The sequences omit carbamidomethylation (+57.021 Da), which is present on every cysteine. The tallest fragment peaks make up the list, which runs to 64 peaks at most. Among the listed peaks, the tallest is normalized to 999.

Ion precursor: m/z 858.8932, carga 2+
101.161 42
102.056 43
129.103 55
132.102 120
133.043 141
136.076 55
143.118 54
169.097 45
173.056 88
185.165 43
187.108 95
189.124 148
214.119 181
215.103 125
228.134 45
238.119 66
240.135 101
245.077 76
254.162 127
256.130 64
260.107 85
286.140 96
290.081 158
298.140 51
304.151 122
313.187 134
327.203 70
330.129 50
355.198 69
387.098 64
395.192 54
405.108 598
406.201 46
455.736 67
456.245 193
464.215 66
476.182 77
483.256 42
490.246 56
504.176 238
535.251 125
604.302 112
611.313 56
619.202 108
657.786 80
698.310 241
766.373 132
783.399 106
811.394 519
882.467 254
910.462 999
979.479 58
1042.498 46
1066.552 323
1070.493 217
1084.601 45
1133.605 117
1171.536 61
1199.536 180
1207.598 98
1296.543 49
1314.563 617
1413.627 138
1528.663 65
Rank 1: RPGEEEIVCEDVDGL [high]
Formula: C70H113N19O29S
Mass error: +2.7 ppm
Protein match: Filamin-A-like (LOC116305872, A0A6P8IWE9)
Termini: one end was not made by the enzyme
Residues whose order the peaks leave open: R1-P2, G3-E6
Annotation: [(102.056, "E immonium"), (132.102, "y1"), (133.043, "C(cam) immonium"), (173.056, "int. DG"), (187.108, "int. DV-CO"), (189.124, "y2"), (215.103, "int. DV"), (245.077, "int. ED"), (254.162, "b2"), (260.107, "int. VC"), (286.140, "y3-H2O"), (290.081, "int. CE"), (304.151, "y3"), (330.129, "int. DVD"), (387.098, "int. CED-H2O"), (405.108, "int. CED"), (406.201, "b7^2+"), (455.736, "b8^2+"), (504.176, "int. VCED"), (657.786, "b11^2+"), (698.310, "b6"), (783.399, "a7"), (811.394, "b7"), (882.467, "a8"), (910.462, "b8"), (1042.498, "a9"), (1070.493, "b9"), (1171.536, "a10"), (1199.536, "b10"), (1296.543, "b11-H2O"), (1314.563, "b11"), (1413.627, "b12"), (1528.663, "b13")]

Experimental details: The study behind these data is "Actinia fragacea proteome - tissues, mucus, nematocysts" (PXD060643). Species of origin: Actinia fragacea. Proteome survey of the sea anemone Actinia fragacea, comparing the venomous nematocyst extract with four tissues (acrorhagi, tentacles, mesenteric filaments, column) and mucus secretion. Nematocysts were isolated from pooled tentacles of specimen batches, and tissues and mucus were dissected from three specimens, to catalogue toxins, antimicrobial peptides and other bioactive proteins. Sample conditions: extract: SDT buffer protein extract, trypsin digest. Protease for the digest: trypsin. Instrument: Q Exactive HF (fragmentation by HCD).